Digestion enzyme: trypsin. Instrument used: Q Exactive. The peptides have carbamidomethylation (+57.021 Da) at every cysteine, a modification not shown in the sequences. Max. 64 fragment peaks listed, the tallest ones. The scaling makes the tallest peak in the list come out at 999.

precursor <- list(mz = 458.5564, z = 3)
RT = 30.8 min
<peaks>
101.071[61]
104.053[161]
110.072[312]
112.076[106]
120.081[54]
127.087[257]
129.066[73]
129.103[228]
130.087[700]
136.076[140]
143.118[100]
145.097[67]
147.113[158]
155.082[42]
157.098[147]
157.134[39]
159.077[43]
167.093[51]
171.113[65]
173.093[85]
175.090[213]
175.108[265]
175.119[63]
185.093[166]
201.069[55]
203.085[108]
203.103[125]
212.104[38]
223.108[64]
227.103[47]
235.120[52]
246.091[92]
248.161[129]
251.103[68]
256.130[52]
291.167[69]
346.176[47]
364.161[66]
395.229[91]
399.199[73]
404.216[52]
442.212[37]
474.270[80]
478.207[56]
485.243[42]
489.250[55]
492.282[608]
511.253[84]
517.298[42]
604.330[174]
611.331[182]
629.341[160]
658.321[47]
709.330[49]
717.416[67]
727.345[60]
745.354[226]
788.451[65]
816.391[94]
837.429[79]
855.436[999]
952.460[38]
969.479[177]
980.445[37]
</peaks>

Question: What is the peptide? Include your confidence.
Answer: TTAMNPEHPFTK, probability 99%

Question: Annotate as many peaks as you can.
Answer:
104.053 immonium M
110.072 immonium H
120.081 immonium F
129.103 y1-H2O
130.087 y1-NH3
145.097 internal TA-CO
147.113 y1
155.082 internal TA-H2O
173.093 internal TA
175.090 internal AM-CO
175.108 a2
185.093 b2-H2O
203.085 internal AM
203.103 b2
212.104 internal NP
227.103 internal PE
235.120 internal HP
246.091 internal MN
248.161 y2
256.130 b3-H2O
346.176 internal PFT
364.161 internal PEH
395.229 y3
474.270 y4-H2O
478.207 internal NPEH
485.243 y8²⁺
492.282 y4
611.331 y5-H2O
629.341 y5
709.330 internal PEHPFT
837.429 y7-H2O
855.436 y7
952.460 y8-NH3
969.479 y8

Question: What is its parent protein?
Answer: Pyruvate:ferredoxin (Flavodoxin) oxidoreductase (nifJ, A0AAE6IUL6, Treponema phagedenis), residues 205 to 216.

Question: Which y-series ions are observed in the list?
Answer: y1, y2, y3, y4, y5, y7 and y8.

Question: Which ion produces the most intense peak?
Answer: Assignment for m/z 855.436: y7, i.e. the last 7 residues (PEHPFTK), charge 1+.